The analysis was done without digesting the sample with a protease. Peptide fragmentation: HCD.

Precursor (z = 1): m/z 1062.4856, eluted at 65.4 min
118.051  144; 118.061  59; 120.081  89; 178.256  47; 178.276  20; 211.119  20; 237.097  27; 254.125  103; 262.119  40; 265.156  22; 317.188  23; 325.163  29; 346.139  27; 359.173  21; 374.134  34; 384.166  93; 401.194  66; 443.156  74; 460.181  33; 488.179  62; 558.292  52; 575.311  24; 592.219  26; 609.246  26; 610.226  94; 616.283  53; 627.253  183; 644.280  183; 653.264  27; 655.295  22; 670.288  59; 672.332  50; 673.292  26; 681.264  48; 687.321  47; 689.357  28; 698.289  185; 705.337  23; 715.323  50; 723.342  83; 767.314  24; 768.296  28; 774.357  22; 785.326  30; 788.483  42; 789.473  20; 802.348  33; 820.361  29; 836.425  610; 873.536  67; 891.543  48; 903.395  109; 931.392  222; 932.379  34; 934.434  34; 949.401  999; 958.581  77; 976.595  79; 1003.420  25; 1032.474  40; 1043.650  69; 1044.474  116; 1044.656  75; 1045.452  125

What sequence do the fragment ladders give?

For the precursor at m/z 1062.4856 in charge state 1+, the neutral mass is 1061.478 Da.

From a start of water plus a proton (19.018), the y ions read from the C-terminal end:
y(n) 575.311: +556.293 = a gap, left open
y(n) 689.357: +114.046 = N
y(n) 836.425: +147.068 = F
Gap between the last y ion and the whole peptide (MH+): 226.06 = a gap, left open

b ladder, read from the N-terminal end, beginning with a proton (1.007):
b(n) 374.134: +373.127 = a gap, left open
b(n) 488.179: +114.045 = N
b(n) 644.280: +156.101 = R
b(n) 715.323: +71.043 = A
b(n) 802.348: +87.025 = S
b(n) 931.392: +129.044 = E
From the last b ion to the whole peptide (MH+, less water): 113.08 = L/I

Result: <gap 226.06>FNRASEL, incomplete where a mass is shown. Read L as L or I.

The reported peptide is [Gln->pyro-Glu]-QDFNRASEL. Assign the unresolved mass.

226.06: [Gln->pyro-Glu]-QD, 226.059 by calculation
Its calculated mass is 1061.478 Da, and the precursor gives 1061.478.

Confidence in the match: very strong
Fragment ions:
- 120.08: imm F
- 262.12: int(FN)
- 346.14: a3+
- 374.13: b3+
- 460.18: a4+
- 488.18: b4+
- 558.29: y5-NH3+
- 575.31: y5+
- 616.28: a5+
- 627.25: b5-NH3+
- 644.28: b5+
- 672.33: y6-NH3+
- 687.32: a6+
- 689.36: y6+
- 698.29: b6-NH3+
- 715.32: b6+
- 774.36: a7+
- 785.33: b7-NH3+
- 802.35: b7+
- 836.43: y7+
- 903.40: a8+
- 931.39: b8+
- 934.43: y8-NH3+
- 1044.47: prec-H2O+
- 1045.45: prec-NH3+